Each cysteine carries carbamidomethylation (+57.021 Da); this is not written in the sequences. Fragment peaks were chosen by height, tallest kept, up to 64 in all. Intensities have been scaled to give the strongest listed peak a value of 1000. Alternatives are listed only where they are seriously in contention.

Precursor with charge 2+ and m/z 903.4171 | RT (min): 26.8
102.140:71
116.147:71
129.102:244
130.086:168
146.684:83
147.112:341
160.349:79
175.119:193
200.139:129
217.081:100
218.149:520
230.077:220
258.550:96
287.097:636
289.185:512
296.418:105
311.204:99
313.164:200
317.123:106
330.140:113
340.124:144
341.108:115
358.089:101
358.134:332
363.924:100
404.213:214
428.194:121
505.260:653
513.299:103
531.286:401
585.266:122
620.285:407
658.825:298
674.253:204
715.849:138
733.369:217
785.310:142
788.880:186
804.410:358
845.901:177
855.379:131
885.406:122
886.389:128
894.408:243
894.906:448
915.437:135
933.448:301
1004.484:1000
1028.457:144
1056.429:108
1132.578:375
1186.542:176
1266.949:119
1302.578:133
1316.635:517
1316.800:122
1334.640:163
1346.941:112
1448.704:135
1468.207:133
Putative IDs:
* DNGANW(ox)KAEALDTDAAK	75%
* other	25%
Precursor neutral mass: 1804.820 Da
Ion assignments: {"y1": 147.112, "y2": 218.149, "y3": 289.185, "y4": 404.213, "y5": 505.260, "y6": 620.285, "y7": 733.369, "y8": 804.410, "y9": 933.448, "y10": 1004.484, "y11": 1132.578, "y13": 1448.704, "y15++": 788.880, "y16++": 845.901, "b2": 230.077, "b3": 287.097, "b4": 358.134, "b6": 674.253, "b11": 1186.542, "y1-H2O": 129.102, "y1-NH3": 130.086, "y2-H2O": 200.139, "y9-H2O": 915.437, "y12-H2O": 1316.635, "y12-H2O++": 658.825, "y13-H2O++": 715.849, "b4-H2O": 340.124, "b4-NH3": 341.108, "b7-NH3": 785.310, "b8-H2O++": 428.194, "b10-NH3": 1056.429, "b11-NH3++": 585.266, "a4": 330.140, "parent-H2O++": 894.408, "parent-NH3++": 894.906, "int(DT)": 217.081, "int(NW(ox))": 317.123}

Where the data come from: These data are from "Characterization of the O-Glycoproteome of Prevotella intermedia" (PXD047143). The sample was taken from Prevotella intermedia ATCC 25611 = DSM 20706. Experimental condition: strain: ATCC 25611. Digestion: trypsin. What were the spectra measured on? Orbitrap Fusion Lumos.